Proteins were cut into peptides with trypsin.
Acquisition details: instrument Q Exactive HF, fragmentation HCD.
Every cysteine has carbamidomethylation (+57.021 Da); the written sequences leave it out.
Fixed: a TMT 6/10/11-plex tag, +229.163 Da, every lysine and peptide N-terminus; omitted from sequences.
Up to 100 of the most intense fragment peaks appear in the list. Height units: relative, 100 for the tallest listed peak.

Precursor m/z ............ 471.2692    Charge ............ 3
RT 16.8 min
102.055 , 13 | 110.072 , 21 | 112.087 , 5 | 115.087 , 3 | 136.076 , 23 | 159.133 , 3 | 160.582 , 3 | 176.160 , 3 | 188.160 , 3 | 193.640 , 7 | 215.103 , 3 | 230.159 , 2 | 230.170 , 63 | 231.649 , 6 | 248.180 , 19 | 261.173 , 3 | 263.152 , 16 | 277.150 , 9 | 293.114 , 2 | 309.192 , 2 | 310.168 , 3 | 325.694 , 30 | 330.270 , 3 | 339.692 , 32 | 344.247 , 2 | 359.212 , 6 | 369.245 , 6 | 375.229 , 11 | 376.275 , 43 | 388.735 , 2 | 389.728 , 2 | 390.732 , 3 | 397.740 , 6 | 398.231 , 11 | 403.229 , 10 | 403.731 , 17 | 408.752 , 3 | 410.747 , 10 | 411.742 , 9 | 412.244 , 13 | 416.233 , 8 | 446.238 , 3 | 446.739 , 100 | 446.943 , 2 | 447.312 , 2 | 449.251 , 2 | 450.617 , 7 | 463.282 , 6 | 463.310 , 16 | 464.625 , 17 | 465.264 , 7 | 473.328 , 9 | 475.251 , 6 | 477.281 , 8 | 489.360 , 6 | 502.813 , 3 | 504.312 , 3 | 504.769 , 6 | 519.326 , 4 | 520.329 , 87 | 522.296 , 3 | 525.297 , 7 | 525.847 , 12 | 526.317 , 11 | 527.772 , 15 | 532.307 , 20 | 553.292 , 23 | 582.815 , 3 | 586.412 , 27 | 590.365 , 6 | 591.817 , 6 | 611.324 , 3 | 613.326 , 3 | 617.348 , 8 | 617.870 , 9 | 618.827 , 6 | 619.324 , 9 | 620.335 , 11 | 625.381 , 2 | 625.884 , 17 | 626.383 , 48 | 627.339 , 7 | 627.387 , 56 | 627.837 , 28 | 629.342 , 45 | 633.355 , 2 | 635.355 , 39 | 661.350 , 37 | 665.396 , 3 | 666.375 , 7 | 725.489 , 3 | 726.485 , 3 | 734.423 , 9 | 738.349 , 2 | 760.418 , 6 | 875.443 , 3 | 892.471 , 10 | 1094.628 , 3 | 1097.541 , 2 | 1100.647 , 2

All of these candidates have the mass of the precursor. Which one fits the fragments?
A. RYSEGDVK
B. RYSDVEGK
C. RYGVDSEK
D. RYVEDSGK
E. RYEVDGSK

Choice E (RYEVDGSK). b and y ion matches: 3 for A, 2 for B, 3 for C, 6 for D and 10 for E.

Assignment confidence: 99%
Peaks accounted for: imm(E) (102.055); imm(R-NH3) (112.087); imm(Y) (136.076); b1^2+ (193.640); tag ion (230.170); b3^2+ (339.692); y1 (376.275); b5^2+ (446.739); y2 (463.310); precursor-H2O^3+ (465.264); b6^2+ (475.251); y3 (520.329); b2-NH3 (532.307); y4-H2O (617.348); y4 (635.355); b3-NH3 (661.350); y5 (734.423); b4-NH3 (760.418); b5-NH3 (875.443); b5 (892.471)